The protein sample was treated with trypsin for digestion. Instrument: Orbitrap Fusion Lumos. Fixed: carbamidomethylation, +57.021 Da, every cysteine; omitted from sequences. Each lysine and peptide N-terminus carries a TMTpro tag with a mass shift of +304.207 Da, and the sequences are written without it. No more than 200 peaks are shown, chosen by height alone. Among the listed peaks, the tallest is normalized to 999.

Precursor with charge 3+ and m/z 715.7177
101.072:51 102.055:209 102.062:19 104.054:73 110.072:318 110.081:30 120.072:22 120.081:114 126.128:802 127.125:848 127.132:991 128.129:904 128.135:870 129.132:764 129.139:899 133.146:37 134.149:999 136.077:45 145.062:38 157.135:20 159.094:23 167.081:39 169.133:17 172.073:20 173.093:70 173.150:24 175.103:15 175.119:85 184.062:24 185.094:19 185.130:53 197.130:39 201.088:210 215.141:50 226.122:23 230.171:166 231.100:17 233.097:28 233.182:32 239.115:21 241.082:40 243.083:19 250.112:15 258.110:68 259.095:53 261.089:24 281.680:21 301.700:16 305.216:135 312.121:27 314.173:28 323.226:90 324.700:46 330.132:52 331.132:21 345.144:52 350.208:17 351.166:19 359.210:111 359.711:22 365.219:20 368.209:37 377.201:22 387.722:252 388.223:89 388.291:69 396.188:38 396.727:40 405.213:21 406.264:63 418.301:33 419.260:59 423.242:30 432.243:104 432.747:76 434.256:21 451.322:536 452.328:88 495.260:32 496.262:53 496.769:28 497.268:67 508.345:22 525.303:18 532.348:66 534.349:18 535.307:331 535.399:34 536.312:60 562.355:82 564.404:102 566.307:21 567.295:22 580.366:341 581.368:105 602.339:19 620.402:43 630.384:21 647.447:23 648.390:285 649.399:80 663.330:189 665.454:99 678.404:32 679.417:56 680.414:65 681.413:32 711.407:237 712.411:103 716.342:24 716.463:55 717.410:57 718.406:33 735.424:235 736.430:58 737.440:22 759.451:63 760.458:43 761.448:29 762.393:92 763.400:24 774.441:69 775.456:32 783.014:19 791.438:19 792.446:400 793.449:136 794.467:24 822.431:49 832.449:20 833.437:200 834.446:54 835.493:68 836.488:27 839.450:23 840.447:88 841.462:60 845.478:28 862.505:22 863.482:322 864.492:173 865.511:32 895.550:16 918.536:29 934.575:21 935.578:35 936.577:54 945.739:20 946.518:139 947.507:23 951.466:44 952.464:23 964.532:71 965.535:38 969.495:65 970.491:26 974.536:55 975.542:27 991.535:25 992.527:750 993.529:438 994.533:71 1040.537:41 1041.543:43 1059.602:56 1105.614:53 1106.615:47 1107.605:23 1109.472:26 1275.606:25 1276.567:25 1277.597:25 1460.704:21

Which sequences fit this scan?
TEISGAEIAEEMEK
Confidence in the match: very high

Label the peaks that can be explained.
451.322 = y1+ | 580.366 = y2+ | 711.407 = y3+ | 840.447 = y4+ | 969.495 = y5+ | 1040.537 = y6+ | 406.264 = b1+ | 535.307 = b2+ | 648.390 = b3+ | 735.424 = b4+ | 792.446 = b5+ | 863.482 = b6+ | 992.527 = b7+ | 1105.614 = b8+ | 562.355 = y2-H2O+ | 281.680 = y2-H2O++ | 630.384 = b3-H2O+ | 717.410 = b4-H2O+ | 774.441 = b5-H2O+ | 845.478 = b6-H2O+ | 620.402 = a3+ | 835.493 = a6+ | 964.532 = a7+ | 145.062 = internal SG | 157.135 = internal IA-CO | 173.093 = internal AE-CO | 185.130 = internal IA | 201.088 = internal AE | 231.100 = internal EE-CO | 233.097 = internal EM-CO | 241.082 = internal EE-H2O | 243.083 = internal EM-H2O | 258.110 = internal GAE | 259.095 = internal EE | 261.089 = internal EM | 312.121 = internal AEE-H2O | 314.173 = internal AEI | 330.132 = internal AEE | 345.144 = internal SGAE | 102.055 = imm(E) | 104.054 = imm(M) | 305.216 = cleaved tag | 126.128 = tag reporter | 127.125 = tag reporter | 127.132 = tag reporter | 128.129 = tag reporter | 128.135 = tag reporter | 129.132 = tag reporter | 129.139 = tag reporter | 133.146 = tag reporter | 134.149 = tag reporter | 331.132 = internal AEE 13C | 452.328 = y1+ 13C | 536.312 = b2+ 13C | 581.368 = y2+ 13C | 649.399 = b3+ 13C | 712.411 = y3+ 13C | 736.430 = b4+ 13C | 737.440 = b4+ 13C2 | 793.449 = b5+ 13C | 864.492 = b6+ 13C | 965.535 = a7+ 13C | 970.491 = y5+ 13C | 993.529 = b7+ 13C | 994.533 = b7+ 13C2 | 1041.543 = y6+ 13C | 1106.615 = b8+ 13C

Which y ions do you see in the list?
y1, y2, y3, y4, y5 and y6.